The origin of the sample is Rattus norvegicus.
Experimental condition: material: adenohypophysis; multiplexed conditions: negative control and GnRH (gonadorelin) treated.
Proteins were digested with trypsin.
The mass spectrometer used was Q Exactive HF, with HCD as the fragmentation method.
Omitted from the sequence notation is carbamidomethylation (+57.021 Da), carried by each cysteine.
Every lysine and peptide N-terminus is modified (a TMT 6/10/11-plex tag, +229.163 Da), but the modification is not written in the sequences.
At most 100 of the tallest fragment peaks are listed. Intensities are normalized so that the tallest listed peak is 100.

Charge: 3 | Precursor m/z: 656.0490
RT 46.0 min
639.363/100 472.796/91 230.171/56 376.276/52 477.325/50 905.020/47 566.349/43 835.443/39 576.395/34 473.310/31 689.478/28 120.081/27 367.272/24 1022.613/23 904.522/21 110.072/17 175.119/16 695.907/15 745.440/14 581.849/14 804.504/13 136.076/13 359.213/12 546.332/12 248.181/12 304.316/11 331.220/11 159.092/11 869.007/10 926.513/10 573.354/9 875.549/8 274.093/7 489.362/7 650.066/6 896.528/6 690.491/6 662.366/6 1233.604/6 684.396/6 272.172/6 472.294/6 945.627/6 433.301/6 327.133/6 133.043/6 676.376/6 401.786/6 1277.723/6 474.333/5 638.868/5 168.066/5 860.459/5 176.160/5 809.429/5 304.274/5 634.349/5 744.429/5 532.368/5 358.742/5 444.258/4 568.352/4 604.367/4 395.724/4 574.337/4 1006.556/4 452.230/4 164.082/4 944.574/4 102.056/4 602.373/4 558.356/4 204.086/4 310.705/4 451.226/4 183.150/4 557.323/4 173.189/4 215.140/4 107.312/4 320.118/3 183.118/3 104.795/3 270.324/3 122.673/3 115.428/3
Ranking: {"ETLFDWPDKK": "probable"}
Molecular formula: C84[13C]12H147N16[15N]3O24 | Calculated mass: 1965.1180 Da | Precursor error: +3.6 ppm | Matched intensity: 30% | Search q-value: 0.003 | Organism: Rattus norvegicus | Order taken from the database: T2-L3, F4-D5, P7-D8
What each peak is: immonium E 102.056, immonium F 120.081, immonium W 159.092, tag ion 230.171, a1+ 331.220, b1+ 359.213, y2++ 367.272, y1+ 376.276, y4++ 473.310, y5++ 566.349, b3+ 573.354, y8-NH3++ 745.440, b5+ 835.443, y4+ 945.627, b8+ 1233.604
Probable co-eluting peptide: EKIDFADIVTK (3+, m/z 656.07): y2+ 477.325, y3+ 576.395, y4+ 689.478, y5+ 804.504, y6+ 875.549, y7+ 1022.613, b7+ 1277.723